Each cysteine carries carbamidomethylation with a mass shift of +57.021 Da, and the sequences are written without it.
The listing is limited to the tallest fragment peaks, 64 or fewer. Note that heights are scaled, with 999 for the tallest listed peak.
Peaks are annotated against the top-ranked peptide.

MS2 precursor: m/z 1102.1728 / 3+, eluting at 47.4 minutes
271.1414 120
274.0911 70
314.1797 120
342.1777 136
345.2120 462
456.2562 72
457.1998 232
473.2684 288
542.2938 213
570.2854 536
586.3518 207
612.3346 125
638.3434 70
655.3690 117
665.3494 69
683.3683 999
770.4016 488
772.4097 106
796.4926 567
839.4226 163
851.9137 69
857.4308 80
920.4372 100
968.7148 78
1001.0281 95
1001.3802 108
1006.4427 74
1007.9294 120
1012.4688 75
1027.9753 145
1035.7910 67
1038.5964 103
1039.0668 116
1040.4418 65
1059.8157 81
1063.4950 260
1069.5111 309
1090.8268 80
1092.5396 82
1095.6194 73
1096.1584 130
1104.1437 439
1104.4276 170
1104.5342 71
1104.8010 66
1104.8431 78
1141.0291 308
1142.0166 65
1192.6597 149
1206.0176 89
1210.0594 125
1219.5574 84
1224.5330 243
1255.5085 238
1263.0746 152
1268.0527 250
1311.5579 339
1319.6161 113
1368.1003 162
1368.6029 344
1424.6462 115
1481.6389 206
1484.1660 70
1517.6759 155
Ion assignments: {"y3": 345.2120, "y4": 473.2684, "y5": 586.3518, "y7": 796.4926, "y10": 1038.5964, "y11": 1095.6194, "y12": 1192.6597, "y17++": 851.9137, "y18++": 920.4372, "y20++": 1027.9753, "y22++": 1141.0291, "y23++": 1224.5330, "y24++": 1268.0527, "y25++": 1311.5579, "y26++": 1368.1003, "y27++": 1424.6462, "y29++": 1517.6759, "b4": 271.1414, "b5": 342.1777, "b6": 457.1998, "b7": 570.2854, "b8": 683.3683, "b9": 770.4016, "b10": 857.4308, "b8-H2O": 665.3494, "b10-H2O": 839.4226, "b21-H3PO4++": 1007.9294, "b26-H3PO4++": 1206.0176, "a5": 314.1797, "a7": 542.2938, "precursor-H3PO4+++": 1069.5111, "precursor-H2O+++": 1096.1584, "y26++ M+1": 1368.6029}
Possible identities:
  GAAAADLLSSS[+79.9663]PESQHGGTQS[+79.9663]PGGGQPLLQPTK	very likely
  GAAAADLLSSS[+79.9663]PESQHGGT[+79.9663]QSPGGGQPLLQPTK	long shot
Same sequence; the site is what is uncertain.
Mods: phosphorylation on S11 and phosphorylation on S21; Formula: C132H216N40O55P2; Precursor mass error: +4.7 ppm; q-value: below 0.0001; Protein's organism: Homo sapiens; Order taken from the database: G1-A4, P12-E13, S14-Q15, G17-S21, G24-Q26, P27-L28, P31-K33

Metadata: The sample under study is from Homo sapiens. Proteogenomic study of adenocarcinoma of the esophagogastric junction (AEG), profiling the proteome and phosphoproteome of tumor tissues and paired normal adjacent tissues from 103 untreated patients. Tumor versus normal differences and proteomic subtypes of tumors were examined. The peptides result from digestion with trypsin. These spectra were measured on autoflex.